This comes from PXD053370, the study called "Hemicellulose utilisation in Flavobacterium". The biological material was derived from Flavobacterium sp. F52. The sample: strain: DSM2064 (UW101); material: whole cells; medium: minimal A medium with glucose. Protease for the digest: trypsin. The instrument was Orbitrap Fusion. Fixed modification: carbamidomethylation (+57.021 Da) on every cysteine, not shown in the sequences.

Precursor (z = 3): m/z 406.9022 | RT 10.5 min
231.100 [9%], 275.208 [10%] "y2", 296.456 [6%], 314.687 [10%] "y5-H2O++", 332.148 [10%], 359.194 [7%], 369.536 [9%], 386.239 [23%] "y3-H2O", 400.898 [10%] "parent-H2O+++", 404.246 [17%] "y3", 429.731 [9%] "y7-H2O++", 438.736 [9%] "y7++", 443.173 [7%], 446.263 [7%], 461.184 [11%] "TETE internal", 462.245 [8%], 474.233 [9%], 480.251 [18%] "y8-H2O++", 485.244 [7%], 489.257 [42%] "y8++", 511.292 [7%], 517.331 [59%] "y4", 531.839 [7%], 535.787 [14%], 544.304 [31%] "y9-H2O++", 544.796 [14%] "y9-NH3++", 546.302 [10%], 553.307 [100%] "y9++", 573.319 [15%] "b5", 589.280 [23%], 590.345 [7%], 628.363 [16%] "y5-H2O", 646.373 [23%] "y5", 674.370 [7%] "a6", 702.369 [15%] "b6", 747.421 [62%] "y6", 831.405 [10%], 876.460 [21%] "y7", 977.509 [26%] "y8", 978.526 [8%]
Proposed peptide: IKTETEIEKK, probability 0.99
Modifications: none
Molecular formula: C53H95N13O19
Mass error: -1.6 ppm
Share of listed intensity explained: 77%
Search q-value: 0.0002